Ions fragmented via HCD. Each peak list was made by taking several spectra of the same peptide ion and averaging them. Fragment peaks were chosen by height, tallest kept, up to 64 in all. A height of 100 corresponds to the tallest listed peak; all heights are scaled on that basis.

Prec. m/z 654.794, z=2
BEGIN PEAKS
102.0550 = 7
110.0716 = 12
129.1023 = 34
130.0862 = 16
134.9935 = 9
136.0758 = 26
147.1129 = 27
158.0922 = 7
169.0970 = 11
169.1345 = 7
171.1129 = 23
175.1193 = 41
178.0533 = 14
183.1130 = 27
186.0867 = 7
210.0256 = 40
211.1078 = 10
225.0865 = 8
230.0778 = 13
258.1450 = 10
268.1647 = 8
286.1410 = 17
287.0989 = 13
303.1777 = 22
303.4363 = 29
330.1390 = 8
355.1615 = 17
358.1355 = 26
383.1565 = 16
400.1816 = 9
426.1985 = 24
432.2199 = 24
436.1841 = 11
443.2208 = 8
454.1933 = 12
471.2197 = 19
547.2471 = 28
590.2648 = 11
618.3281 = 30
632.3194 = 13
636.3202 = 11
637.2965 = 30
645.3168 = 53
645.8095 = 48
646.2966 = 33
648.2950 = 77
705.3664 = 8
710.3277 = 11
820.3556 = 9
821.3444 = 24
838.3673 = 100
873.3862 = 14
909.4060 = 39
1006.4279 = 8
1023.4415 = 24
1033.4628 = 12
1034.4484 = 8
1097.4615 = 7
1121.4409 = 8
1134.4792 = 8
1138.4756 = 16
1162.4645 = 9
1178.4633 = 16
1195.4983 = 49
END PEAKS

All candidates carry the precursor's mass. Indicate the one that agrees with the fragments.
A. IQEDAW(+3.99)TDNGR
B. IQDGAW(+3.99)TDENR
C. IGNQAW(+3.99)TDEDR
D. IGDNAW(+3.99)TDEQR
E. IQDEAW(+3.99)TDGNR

The answer is IGDNAW(+3.99)TDEQR, option D. Count the b and y ions that match: 3 for A, 3 for B, 5 for C, 15 for D and 3 for E.

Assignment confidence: 0.99
Identified fragments:
175.12	y1
303.18	y2
432.22	y3
547.25	y4
648.30	y5
838.37	y6
909.41	y7
1023.44	y8
1138.48	y9
1195.50	y10
171.11	b2
286.14	b3
400.18	b4
471.22	b5
1134.48	b10
158.09	y1-NH3
820.36	y6-H2O
821.34	y6-NH3
1121.44	y9-NH3
1178.46	y10-NH3
383.16	b4-NH3
454.19	b5-NH3
258.15	a3
443.22	a5
186.09	internal NA
230.08	internal DN
287.10	internal GDN
358.14	internal GDNA
102.06	Imm-E